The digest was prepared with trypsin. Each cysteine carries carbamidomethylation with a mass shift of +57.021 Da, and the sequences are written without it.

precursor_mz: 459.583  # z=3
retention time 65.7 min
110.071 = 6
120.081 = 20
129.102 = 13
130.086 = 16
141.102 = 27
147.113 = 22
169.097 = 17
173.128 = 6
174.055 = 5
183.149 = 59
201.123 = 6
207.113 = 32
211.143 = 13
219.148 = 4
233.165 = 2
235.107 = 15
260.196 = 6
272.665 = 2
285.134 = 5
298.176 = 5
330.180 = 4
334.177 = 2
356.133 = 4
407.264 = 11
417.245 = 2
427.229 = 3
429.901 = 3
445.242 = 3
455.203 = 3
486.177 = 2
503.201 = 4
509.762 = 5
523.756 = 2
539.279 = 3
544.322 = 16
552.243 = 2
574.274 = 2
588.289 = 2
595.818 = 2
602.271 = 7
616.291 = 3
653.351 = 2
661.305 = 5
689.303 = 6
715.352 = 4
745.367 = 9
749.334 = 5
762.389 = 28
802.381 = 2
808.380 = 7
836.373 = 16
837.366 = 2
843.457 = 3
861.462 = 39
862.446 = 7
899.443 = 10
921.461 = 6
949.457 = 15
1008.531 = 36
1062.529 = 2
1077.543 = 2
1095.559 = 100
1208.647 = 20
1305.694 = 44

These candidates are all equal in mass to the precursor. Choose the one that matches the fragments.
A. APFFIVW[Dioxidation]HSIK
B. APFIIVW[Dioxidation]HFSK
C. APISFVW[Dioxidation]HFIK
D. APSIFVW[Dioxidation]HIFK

Option C. Tally of matched b and y ions: 6 for A, 5 for B, 13 for C and 11 for D.

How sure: 90%
Marked peaks: immonium H at 110.071; immonium F at 120.081; y1-H2O at 129.102; y1-NH3 at 130.086; a2 at 141.102; y1 at 147.113; b2 at 169.097; int. IS-CO at 173.128; int. PI-CO at 183.149; int. IS at 201.123; int. SF-CO at 207.113; int. PI at 211.143; int. SF at 235.107; y2 at 260.196; y4 2+ at 272.665; int. HF at 285.134; int. PIS at 298.176; int. SFV at 334.177; int. W[Dioxidation]H at 356.133; y3 at 407.264; int. PISF at 445.242; int. VW[Dioxidation]H at 455.203; int. W[Dioxidation]HF at 503.201; y8-H2O 2+ at 539.279; y4 at 544.322; int. SFVW[Dioxidation] at 552.243; y9-H2O 2+ at 595.818; int. FVW[Dioxidation]H at 602.271; int. W[Dioxidation]HFI at 616.291; y10 2+ at 653.351; y5-NH3 at 745.367; y5 at 762.389; y6 at 861.462; y7 at 1008.531; y8-H2O at 1077.543; y8 at 1095.559; y9 at 1208.647; y10 at 1305.694